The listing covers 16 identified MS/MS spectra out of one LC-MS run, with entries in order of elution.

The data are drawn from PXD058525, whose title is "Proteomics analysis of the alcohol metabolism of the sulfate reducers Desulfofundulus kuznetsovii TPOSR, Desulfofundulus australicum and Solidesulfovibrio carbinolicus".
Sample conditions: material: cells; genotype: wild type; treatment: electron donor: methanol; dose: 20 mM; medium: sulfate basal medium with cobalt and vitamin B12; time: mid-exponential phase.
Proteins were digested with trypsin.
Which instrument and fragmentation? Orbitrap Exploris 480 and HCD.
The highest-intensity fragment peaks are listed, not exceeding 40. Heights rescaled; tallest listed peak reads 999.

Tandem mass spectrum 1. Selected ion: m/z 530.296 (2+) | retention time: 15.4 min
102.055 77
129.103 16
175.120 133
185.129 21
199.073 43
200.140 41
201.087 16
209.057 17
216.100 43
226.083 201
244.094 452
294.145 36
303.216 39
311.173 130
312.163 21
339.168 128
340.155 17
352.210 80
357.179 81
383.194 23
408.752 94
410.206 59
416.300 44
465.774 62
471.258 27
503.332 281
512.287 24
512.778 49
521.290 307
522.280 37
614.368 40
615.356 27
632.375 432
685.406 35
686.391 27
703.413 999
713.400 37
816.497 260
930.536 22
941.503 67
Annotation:
  175.120 y1+ +R
  303.216 y2+ +K
  416.300 y3+ +L
  503.332 y4+ +S
  632.375 y5+ +E
  703.413 y6+ +A
  352.210 y6++
  816.497 y7+ +I
  408.752 y7++
  930.536 y8+ +N
  465.774 y8++
  244.094 b2+ +EN
  357.179 b3+ +I
  614.368 y5-H2O+
  685.406 y6-H2O+
  686.391 y6-NH3+
  226.083 b2-H2O+
  339.168 b3-H2O+
  340.155 b3-NH3+
  410.206 b4-H2O+
  102.055 a1+
  216.100 a2+
  521.290 precursor-H2O++
  185.129 internal-IA
  201.087 internal-AE
Peptide candidates: {"ENIAESLKR": "firm"}
Share of listed intensity explained: 87%; Measured neutral mass: 1058.577 Da; Order not fixed by the main ion series: none

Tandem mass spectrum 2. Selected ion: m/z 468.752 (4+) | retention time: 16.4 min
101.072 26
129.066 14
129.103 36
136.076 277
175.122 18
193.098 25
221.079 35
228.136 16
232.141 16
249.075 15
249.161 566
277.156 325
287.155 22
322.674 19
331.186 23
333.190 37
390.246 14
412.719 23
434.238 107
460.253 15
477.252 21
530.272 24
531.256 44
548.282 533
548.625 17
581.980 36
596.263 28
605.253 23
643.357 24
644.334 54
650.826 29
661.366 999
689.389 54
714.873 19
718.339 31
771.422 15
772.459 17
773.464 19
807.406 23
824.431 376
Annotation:
  175.122 y1+ +R
  287.155 y5++
  477.252 y8++ +SRH
  650.826 y11++ +EFA
  714.873 y12++ +K
  771.422 y13++ +L
  581.980 y15+++ +TT
  129.066 b2+ +GA
  460.253 b9++
  101.072 a2+
Peptide candidates: {"GATTLKEFASRHPDSVR": "good"}
Share of listed intensity explained: 5%; Measured neutral mass: 1870.979 Da; Order not fixed by the main ion series: G1-A2, E7-A9, S10-H12, P13-V16
Apparently also in the isolation window: IYINTTGR [z=2] - y2+ 232.141, b2+ 277.156, y3+ 333.190, y4+ 434.238, y5+ 548.282, y6+ 661.366, y7+ 824.431

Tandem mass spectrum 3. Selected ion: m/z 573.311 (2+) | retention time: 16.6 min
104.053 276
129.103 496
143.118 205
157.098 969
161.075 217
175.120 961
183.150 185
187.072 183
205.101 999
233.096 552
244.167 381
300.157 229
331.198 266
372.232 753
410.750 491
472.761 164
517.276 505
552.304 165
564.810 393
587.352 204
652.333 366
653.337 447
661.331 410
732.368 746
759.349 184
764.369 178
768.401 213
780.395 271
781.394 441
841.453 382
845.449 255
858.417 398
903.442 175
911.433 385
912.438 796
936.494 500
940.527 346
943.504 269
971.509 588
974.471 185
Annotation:
  175.120 y1+ +R
  587.352 y5+
  372.232 y6++ +R
  759.349 b7+
  858.417 b8+ +V
  971.509 b9+ +L
  841.453 y7-NH3+
  940.527 y8-NH3+
  161.075 a2+
  943.504 a9+
  300.157 internal-EAV
  104.053 M immonium
Peptide candidates: {"GMVDREAVLR": "firm"}
Share of listed intensity explained: 30%; Measured neutral mass: 1144.607 Da; Order not fixed by the main ion series: G1-D4, E6-A7
Apparently also in the isolation window: TMMQASYSPK [z=2] - b2+ 233.096, y2+ 244.167, y3+ 331.198, y6+ 652.333, y7+ 780.395, y8+ 911.433

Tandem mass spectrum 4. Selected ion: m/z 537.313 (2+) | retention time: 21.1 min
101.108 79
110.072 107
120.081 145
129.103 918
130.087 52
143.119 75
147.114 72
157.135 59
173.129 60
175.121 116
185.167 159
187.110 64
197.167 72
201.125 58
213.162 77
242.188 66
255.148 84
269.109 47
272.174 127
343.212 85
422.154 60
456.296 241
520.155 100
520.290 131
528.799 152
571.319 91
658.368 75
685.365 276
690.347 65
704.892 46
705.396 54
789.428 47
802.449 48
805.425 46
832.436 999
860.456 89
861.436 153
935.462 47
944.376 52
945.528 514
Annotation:
  175.121 y1+ +R
  272.174 y2+ +P
  343.212 y3+ +A
  456.296 y4+ +L
  571.319 y5+ +D
  685.365 y6+ +N
  832.436 y7+ +F
  945.528 y8+ +L
  242.188 b2+ +KL
  802.449 b7+
  255.148 y2-NH3+
  101.108 a1+
  528.799 precursor-NH3++
  120.081 F immonium
Peptide candidates: {"KLFNDLAPR": "firm"}
Share of listed intensity explained: 52%; Measured neutral mass: 1072.611 Da; Order not fixed by the main ion series: none

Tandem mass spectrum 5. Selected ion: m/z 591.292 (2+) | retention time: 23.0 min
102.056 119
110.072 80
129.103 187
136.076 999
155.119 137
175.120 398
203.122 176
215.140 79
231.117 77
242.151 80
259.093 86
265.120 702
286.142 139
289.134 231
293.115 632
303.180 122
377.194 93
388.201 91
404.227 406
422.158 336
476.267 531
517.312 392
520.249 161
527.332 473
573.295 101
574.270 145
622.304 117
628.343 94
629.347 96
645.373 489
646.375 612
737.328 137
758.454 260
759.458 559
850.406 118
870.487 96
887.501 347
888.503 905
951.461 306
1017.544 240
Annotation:
  175.120 y1+ +R
  303.180 y2+ +Q
  622.304 y5+ +TMS
  737.328 y6+ +D
  850.406 y7+ +L
  951.461 y8+ +T
  231.117 b2+ +VM
  203.122 a2+
Peptide candidates: {"VMTLDTMSQR": "good"}
Share of listed intensity explained: 13%; Measured neutral mass: 1180.569 Da; Order not fixed by the main ion series: V1-M2, T6-S8
Apparently also in the isolation window: YEELQITAGR [z=2] - b2+ 293.115, y4+ 404.227, b3+ 422.158, y5+ 517.312, y6+ 645.373, y7+ 758.454, y8+ 887.501

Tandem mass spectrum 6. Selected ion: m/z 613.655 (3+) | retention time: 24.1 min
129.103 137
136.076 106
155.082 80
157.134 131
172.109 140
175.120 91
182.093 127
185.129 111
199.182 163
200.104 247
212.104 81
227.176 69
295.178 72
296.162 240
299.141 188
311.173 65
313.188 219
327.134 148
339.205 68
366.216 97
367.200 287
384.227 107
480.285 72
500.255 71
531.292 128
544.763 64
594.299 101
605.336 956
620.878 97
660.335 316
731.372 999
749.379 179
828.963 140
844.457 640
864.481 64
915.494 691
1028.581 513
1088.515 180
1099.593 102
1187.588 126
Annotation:
  175.120 y1+ +R
  1088.515 y9+
  544.763 y9++
  1187.588 y10+ +V
  594.299 y10++
  749.379 y13++ +PNV
  227.176 b2+ +IL
  199.182 a2+
  136.076 Y immonium
Peptide candidates: {"ILDPNVVGQEHYEVAR": "good"}
Share of listed intensity explained: 13%; Measured neutral mass: 1837.943 Da; Order not fixed by the main ion series: P4-V6, G8-A15
Apparently also in the isolation window: QALALAEEVQR [z=2] - b2+ 200.104, b3+ 313.188, b4+ 384.227, y4+ 531.292, y5+ 660.335, y6+ 731.372, y7+ 844.457, y8+ 915.494, y9+ 1028.581

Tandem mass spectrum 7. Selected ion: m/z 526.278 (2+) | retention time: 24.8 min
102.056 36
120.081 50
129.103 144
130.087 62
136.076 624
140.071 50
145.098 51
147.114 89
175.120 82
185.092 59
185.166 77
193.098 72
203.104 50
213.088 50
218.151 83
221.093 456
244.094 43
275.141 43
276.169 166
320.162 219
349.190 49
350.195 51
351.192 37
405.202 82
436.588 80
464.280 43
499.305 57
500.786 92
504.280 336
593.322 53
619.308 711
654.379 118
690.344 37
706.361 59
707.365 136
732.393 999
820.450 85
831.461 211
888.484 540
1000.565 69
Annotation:
  175.120 y1+ +R
  276.169 y2+ +T
  504.280 y4+ +VE
  619.308 y5+ +D
  732.393 y6+ +L
  831.461 y7+ +V
  888.484 y8+ +G
  221.093 b2+ +YG
  320.162 b3+ +V
  193.098 a2+
  102.056 E immonium
  136.076 Y immonium
Peptide candidates: {"YGVLDVETR": "firm"}
Share of listed intensity explained: 70%; Measured neutral mass: 1050.541 Da; Order not fixed by the main ion series: V6-E7

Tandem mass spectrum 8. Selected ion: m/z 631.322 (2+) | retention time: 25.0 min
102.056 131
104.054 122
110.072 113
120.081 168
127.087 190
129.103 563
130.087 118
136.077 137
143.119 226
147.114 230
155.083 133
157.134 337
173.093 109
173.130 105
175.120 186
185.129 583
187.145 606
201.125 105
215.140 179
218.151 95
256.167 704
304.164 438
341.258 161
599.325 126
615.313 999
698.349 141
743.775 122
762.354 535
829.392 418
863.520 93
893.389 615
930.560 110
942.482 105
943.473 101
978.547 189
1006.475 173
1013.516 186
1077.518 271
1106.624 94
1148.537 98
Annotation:
  175.120 y1+ +R
  304.164 y2+ +E
  615.313 y5+ +PVD
  762.354 y6+ +M(ox)
  893.389 y7+ +M
  1006.475 y8+ +L
  1077.518 y9+ +A
  185.129 b2+ +LA
  256.167 b3+ +A
  698.349 y6-CH4SO+
  829.392 y7-CH4SO+
  942.482 y8-CH4SO+
  1013.516 y9-CH4SO+
  157.134 a2+
  599.325 precursor-CH4SO++
  102.056 E immonium
  104.054 M immonium
Peptide candidates: {"LAALMM(ox)PVDER": "firm"}
Share of listed intensity explained: 60%; Measured neutral mass: 1260.629 Da; Order not fixed by the main ion series: L1-A2, P7-D9

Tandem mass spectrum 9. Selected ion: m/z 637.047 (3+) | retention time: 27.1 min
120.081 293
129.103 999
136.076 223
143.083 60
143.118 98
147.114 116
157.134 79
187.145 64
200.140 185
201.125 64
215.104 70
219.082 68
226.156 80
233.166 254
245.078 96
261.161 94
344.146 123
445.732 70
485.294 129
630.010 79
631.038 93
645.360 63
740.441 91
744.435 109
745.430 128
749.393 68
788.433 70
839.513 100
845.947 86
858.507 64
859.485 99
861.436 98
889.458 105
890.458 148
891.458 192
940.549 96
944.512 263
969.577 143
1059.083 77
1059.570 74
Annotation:
  645.360 y5+
  744.435 y6+ +V
  969.577 y8+ +PK
  485.294 y8++
  740.441 b6+
  839.513 b7+ +V
  940.549 b8+ +T
  745.430 b13-NH3++
  859.485 b15-NH3++
  631.038 precursor-H2O+++
Peptide candidates: {"LRDEILVTPKVELVER": "good"}
Share of listed intensity explained: 19%; Measured neutral mass: 1908.119 Da; Order not fixed by the main ion series: L1-L6, P9-K10, E12-R16

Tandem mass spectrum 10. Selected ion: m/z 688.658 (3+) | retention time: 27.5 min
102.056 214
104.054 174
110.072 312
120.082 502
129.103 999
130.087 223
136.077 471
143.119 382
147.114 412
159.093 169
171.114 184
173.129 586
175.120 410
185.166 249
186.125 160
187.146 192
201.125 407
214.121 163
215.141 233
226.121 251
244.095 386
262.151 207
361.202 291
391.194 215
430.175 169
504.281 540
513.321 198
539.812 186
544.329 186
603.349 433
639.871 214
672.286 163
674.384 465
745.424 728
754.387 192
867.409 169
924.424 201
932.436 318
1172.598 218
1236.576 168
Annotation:
  175.120 y1+ +R
  262.151 y2+ +S
  391.194 y3+ +E
  504.281 y4+ +I
  603.349 y5+ +V
  674.384 y6+ +A
  745.424 y7+ +A
  1236.576 y12+
  244.095 b2+ +NE
  430.175 b3+ +W
  1172.598 y12-CH4SO+
  214.121 internal-VGG
  102.056 E immonium
  104.054 M immonium
  159.093 W immonium
Peptide candidates: {"NEWANNVGGETM(ox)AAVIESR": "firm"}
Share of listed intensity explained: 38%; Measured neutral mass: 2062.952 Da; Order not fixed by the main ion series: N1-E2, A4-V7, G8-M12

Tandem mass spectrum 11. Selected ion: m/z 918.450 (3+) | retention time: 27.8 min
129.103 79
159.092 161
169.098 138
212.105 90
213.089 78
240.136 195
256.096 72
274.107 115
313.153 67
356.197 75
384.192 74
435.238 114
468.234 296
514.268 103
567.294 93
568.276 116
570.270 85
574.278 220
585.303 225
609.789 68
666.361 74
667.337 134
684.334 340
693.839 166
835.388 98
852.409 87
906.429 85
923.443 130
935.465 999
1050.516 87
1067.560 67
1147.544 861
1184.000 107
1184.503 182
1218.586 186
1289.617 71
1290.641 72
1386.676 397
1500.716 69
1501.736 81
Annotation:
  435.238 y3+ +PYR
  935.465 y9+
  468.234 y9++
  1147.544 y11+ +PD
  574.278 y11++
  1218.586 y12+ +A
  609.789 y12++
  1289.617 y13+ +A
  1386.676 y14+ +P
  693.839 y14++
  1500.716 y15+ +N
  514.268 b5+
  585.303 b6+ +A
  1067.560 b11+
  835.388 y16-NH3++
  567.294 b6-H2O+
  568.276 b6-NH3+
  666.361 b7-H2O+
  667.337 b7-NH3+
  1050.516 b11-NH3+
  169.098 internal-PA
  212.105 internal-PN
  213.089 internal-PD
  240.136 internal-PAA
  313.153 internal-PNT
  356.197 internal-NAAV
  384.192 internal-PNTA
  570.270 internal-PNTAW
  159.092 W immonium
Peptide candidates: {"VTQNAAVPNTAWNPAAPDPGSSTAPYR": "good"}
Share of listed intensity explained: 80%; Measured neutral mass: 2752.328 Da; Order not fixed by the main ion series: V1-A5, V7-A11, P17-D18, P19-A24, P25-R27

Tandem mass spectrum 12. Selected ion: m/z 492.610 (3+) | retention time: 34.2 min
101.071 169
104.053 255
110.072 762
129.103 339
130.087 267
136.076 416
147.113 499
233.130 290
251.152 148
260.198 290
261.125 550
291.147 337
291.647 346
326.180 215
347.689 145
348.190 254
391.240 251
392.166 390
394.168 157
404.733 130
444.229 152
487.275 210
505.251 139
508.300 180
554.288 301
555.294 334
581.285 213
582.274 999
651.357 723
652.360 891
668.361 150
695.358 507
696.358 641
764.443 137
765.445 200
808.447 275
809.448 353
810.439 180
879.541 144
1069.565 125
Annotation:
  147.113 y1+ +K
  260.198 y2+ +L
  391.240 y3+ +M
  651.357 y5+ +PY
  326.180 y5++
  764.443 y6+ +L
  129.103 y1-H2O+
  130.087 y1-NH3+
  444.229 b4-H2O+
  581.285 b5-H2O+
  582.274 b5-NH3+
  291.147 b5-H2O++
  695.358 b6-NH3+
  347.689 b6-H2O++
  808.447 b7-NH3+
  101.071 a1+
  233.130 internal-PY-CO
  251.152 internal-IH
  261.125 internal-PY
  392.166 internal-PYM
  505.251 internal-LPYM
  104.053 M immonium
  110.072 H immonium
  136.076 Y immonium
Peptide candidates: {"QGYIHLLPYMLK": "good"}
Share of listed intensity explained: 65%; Measured neutral mass: 1474.808 Da; Order not fixed by the main ion series: Q1-L6, P8-Y9

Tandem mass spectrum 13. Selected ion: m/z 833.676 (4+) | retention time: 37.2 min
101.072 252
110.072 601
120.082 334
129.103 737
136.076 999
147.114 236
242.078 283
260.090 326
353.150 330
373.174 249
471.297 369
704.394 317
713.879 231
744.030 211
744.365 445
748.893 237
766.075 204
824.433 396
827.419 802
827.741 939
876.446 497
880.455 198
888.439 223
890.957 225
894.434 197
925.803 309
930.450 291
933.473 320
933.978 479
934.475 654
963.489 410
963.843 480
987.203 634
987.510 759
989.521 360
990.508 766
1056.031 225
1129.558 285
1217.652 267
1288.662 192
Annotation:
  704.394 y6+
  876.446 y8+ +GD
  989.521 y9+ +L
  1217.652 y11+ +DI
  1288.662 y12+ +A
  748.893 y14++ +AH
  925.803 y25+++
  963.489 y26+++ +I
  260.090 b3+ +GSD
  373.174 b4+ +L
  744.030 b21+++
  242.078 b3-H2O+
  101.072 Q immonium
  110.072 H immonium
  136.076 Y immonium
  744.365 b21+++ M+1
Peptide candidates: {"GSDLAILAHHYQTDDVVAHADILGDSLELSR": "good"}
Share of listed intensity explained: 37%; Measured neutral mass: 3330.675 Da; Order not fixed by the main ion series: G1-D3, L7-V17, A18-H19, G24-D25, S26-R31

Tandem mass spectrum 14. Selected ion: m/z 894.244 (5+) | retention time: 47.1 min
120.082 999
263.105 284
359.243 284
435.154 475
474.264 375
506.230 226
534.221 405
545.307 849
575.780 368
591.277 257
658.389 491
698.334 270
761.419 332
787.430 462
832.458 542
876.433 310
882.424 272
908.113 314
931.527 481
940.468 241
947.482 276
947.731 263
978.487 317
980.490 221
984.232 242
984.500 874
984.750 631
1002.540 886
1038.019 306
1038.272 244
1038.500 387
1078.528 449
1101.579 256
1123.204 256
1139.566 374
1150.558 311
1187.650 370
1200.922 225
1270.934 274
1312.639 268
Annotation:
  359.243 y3+ +AIR
  474.264 y4+ +D
  545.307 y5+ +A
  658.389 y6+ +I
  787.430 y7+ +E
  1002.540 y9+ +SQ
  1101.579 y10+ +V
  908.113 y23+++
  1139.566 y30+++
  435.154 b4+
  534.221 b5+ +V
  984.500 y9-H2O+
  506.230 a5+
  263.105 internal-DF
  120.082 F immonium
Peptide candidates: {"GDFDVFANGKPVDVGNLVYQLDHQENHEDLVSQEIADAIR": "good"}
Share of listed intensity explained: 48%; Measured neutral mass: 4466.184 Da; Order not fixed by the main ion series: G1-D4, F6-K10, P11-L17, V18-L30, S32-Q33, A38-R40

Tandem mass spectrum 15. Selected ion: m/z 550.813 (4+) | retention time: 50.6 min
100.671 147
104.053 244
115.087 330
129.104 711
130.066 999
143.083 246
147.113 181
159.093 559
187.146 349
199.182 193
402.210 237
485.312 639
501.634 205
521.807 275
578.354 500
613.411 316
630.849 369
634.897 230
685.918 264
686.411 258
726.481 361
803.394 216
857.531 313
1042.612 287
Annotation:
  147.113 y1+ +K
  485.312 y4+ +PLQ
  613.411 y5+ +K
  726.481 y6+ +I
  857.531 y7+ +M
  1042.612 y9+ +NA
  521.807 y9++
  578.354 y10++ +L
  634.897 y11++ +L
  143.083 b2+ +AA
  402.210 b4+ +MK
  129.104 y1-H2O+
  115.087 a2+
  104.053 M immonium
  159.093 W immonium
Peptide candidates: {"AAMKGWWTLLNAMIKPLQK": "firm"}
Share of listed intensity explained: 64%; Measured neutral mass: 2199.223 Da; Order not fixed by the main ion series: M3-K4, G5-T8, N11-A12, P16-Q18

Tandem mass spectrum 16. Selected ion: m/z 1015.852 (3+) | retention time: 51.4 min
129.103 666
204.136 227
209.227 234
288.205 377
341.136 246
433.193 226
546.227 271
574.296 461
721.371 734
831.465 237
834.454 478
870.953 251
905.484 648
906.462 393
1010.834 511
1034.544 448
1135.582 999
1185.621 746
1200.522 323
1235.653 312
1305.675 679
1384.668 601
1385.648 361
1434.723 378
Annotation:
  288.205 y2+ +LR
  574.296 y6+
  721.371 y7+ +F
  834.454 y8+ +L
  905.484 y9+ +A
  1034.544 y10+ +E
  1135.582 y11+ +T
  1305.675 y13+ +AV
  1434.723 y14+ +E
  831.465 y16++ +KV
  433.193 b4+
  1200.522 b11+
  1384.668 b13+ +LA
  906.462 b17++
  546.227 b5-H2O+
Peptide candidates: {"ETTTMIHGAEELAKVEAVTEALFGGGDLR": "good"}
Share of listed intensity explained: 67%; Measured neutral mass: 3044.534 Da; Order not fixed by the main ion series: E1-T4, M5-E11, L12-A13, K14-V15, G24-D27, L28-R29